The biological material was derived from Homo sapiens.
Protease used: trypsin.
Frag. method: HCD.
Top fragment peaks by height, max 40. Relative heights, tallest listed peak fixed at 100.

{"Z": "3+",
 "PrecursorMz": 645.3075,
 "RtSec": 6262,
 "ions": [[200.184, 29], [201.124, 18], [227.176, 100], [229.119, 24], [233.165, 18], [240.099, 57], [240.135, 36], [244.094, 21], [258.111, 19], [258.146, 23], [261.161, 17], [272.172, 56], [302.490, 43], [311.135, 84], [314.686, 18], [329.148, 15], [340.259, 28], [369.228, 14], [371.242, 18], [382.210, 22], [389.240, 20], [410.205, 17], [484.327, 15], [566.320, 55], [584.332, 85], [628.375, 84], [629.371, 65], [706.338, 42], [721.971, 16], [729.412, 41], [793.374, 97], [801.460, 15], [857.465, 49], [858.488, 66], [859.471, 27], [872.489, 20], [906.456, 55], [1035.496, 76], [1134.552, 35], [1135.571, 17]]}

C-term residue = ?
R (arginine).

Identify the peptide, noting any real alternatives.
EQAVEGGEVELSC(+119.00)LVPR (fairly confident)

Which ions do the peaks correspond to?
272.172 → y_2+
371.242 → y_3+
484.327 → y_4+
706.338 → y_5+
793.374 → y_6+
906.456 → y_7+
1035.496 → y_8+
1134.552 → y_9+
258.111 → b_2+
329.148 → b_3+
240.099 → b_2-H2O+
311.135 → b_3-H2O+
410.205 → b_4-H2O+
244.094 → internal-EGG